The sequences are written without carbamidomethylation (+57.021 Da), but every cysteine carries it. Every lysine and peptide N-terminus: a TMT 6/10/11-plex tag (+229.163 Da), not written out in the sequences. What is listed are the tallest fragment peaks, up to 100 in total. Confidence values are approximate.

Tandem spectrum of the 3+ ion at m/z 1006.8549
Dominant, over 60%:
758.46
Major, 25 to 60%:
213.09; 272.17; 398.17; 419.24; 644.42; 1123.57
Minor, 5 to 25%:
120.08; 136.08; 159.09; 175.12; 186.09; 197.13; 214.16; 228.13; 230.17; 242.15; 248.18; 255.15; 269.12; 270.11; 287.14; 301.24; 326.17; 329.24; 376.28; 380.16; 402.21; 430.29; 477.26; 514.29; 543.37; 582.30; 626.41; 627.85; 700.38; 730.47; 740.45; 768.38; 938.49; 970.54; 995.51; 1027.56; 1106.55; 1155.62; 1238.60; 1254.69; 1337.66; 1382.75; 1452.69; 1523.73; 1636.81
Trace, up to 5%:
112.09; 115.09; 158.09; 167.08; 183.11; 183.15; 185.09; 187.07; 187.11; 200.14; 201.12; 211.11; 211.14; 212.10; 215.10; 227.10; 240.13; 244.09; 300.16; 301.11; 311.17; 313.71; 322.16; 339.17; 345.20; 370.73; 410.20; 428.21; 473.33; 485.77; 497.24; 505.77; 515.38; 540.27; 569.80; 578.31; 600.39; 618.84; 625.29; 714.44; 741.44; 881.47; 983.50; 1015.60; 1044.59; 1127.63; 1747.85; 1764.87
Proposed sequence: VTLTNPDGQVQIADVDQGGLWYFPR
Confidence: 99%
Alternatives: -
Mods: only the fixed ones | Chemical formula: C134[13C]4H209N34[15N]O41 | Theoretical neutral mass: 3017.5450 Da | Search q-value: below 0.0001 | Protein's organism: Synechococcus elongatus | Measured neutral mass: 3017.543 Da | Order not fixed by the main ion series: P6-D7
Assigned peaks: 112.09 [imm. R-NH3], 120.08 [imm. F], 136.08 [imm. Y], 158.09 [y1-NH3], 159.09 [imm. W], 175.12 [y1], 185.09 [int(PD-CO)], 186.09 [int(GQ)], 187.07 [int(AD)], 187.11 [int(DV-CO)], 200.14 [int(QV-CO)], 212.10 [int(NP)], 213.09 [int(PD)], 214.16 [int(QI-CO)], 215.10 [int(DV)], 228.13 [int(QV)], 230.17 [whole tag], 242.15 [int(QI)], 244.09 [int(DQ)], 255.15 [y2-NH3], 270.11 [int(PDG)], 272.17 [y2], 300.16 [int(IAD)], 301.11 [int(DGQ)], 301.24 [a1], 329.24 [b1], 398.17 [int(PDGQ)], 402.21 [y3-NH3], 419.24 [y3], 428.21 [int(QIAD)], 430.29 [b2], 497.24 [int(PDGQV)], 515.38 [a3], 543.37 [b3], 582.30 [y4], 625.29 [int(PDGQVQ)], 626.41 [b4-H2O], 644.42 [b4], 730.47 [a5], 740.45 [b5-H2O], 758.46 [b5], 768.38 [y5], 881.47 [y6], 938.49 [y7], 970.54 [b7], 995.51 [y8], 1027.56 [b8], 1106.55 [y9-NH3], 1123.57 [y9], 1127.63 [a9], 1155.62 [b9], 1238.60 [y10], 1254.69 [b10], 1337.66 [y11], 1382.75 [b11], 1452.69 [y12], 1523.73 [y13], 1636.81 [y14], 1747.85 [y15-NH3], 1764.87 [y15]

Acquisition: Taxonomy: Synechococcus elongatus PCC 7942 = FACHB-805. Sample conditions: strain: PCC 7942. Proteolysis: trypsin. Which instrument? Q Exactive HF.